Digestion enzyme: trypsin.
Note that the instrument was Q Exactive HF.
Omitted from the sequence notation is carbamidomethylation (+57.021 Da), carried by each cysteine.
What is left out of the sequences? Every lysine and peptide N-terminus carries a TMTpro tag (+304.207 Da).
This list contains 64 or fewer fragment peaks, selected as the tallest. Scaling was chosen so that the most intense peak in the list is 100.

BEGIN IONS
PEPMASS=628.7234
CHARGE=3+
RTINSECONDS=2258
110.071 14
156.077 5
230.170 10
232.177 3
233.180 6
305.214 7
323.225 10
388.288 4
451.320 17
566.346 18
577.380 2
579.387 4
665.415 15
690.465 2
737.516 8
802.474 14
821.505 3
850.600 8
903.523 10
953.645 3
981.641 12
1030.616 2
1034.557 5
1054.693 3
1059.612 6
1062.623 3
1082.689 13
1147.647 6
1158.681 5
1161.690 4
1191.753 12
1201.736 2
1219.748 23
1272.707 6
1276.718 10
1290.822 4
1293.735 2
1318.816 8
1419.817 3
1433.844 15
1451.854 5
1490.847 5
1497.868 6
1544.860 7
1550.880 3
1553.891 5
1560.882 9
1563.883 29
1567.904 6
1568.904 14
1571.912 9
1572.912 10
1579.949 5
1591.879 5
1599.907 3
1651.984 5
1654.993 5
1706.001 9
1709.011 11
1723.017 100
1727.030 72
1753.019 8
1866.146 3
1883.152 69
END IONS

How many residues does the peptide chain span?
The peptide is 8 residues long.

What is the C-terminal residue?
Lysine [K].

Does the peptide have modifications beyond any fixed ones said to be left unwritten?
Nope.

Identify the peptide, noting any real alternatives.
KLMTHVDK (prob. 0.99)

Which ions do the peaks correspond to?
[(1219.75, "b5"), (566.35, "y2"), (451.32, "y1"), (1433.84, "b7"), (665.42, "y3"), (802.47, "y4"), (110.07, "imm H"), (1082.69, "b4"), (1191.75, "a5"), (981.64, "b3"), (903.52, "y5"), (737.52, "b1"), (850.60, "b2"), (1318.82, "b6"), (305.21, "intact tag"), (1147.65, "y7"), (1034.56, "y6"), (1290.82, "a6"), (953.65, "a3"), (1054.69, "a4"), (1201.74, "b5-H2O")]

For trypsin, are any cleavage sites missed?
1, C-terminal to K1.

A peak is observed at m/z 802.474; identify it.
The annotation at m/z 802.474 is y4, which stands for the last 4 residues (HVDK), charge 1+.